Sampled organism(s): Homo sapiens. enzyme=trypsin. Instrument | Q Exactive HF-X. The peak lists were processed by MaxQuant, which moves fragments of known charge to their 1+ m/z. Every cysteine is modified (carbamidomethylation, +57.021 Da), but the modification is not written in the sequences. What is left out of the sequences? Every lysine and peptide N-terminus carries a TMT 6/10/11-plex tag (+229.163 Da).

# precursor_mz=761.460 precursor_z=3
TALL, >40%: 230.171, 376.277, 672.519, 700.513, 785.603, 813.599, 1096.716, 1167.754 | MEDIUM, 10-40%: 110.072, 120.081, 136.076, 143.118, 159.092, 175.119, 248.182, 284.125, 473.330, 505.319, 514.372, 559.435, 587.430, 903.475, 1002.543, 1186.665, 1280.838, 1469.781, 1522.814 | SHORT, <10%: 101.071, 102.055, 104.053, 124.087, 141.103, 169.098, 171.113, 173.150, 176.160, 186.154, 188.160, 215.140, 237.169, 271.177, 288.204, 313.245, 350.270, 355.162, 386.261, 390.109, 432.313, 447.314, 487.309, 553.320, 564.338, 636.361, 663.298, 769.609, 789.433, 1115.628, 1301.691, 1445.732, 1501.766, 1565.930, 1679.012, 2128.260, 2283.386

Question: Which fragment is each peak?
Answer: 175.119 is y1 +R, 288.204 is y2 +L, 514.372 is y4 +LL, 789.433 is y6 +CD, 903.475 is y7 +N, 1002.543 is y8 +V, 1115.628 is y9 +L, 1186.665 is y10 +A, 1301.691 is y11 +D, 1469.781 is y13 +PA, 587.430 is b1 +K, 700.513 is b2 +L, 813.599 is b3 +L, 1096.716 is b6 +PAD, 1167.754 is b7 +A, 1280.838 is b8 +L, 271.177 is y2-NH3, 447.314 is b4-NH3 2+, 559.435 is a1, 672.519 is a2, 785.603 is a3, 141.103 is PA-CO internal, 169.098 is PA internal, 284.125 is PAD internal, 355.162 is PADA internal, 390.109 is NCD internal, 230.171 is whole tag

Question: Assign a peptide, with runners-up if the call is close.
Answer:
- KLLPADALVNCDLLLR: confident, 99%

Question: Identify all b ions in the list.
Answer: b1, b2, b3, b6, b7 and b8.

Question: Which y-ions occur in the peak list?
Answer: y1, y2, y4, y6, y7, y8, y9, y10, y11 and y13.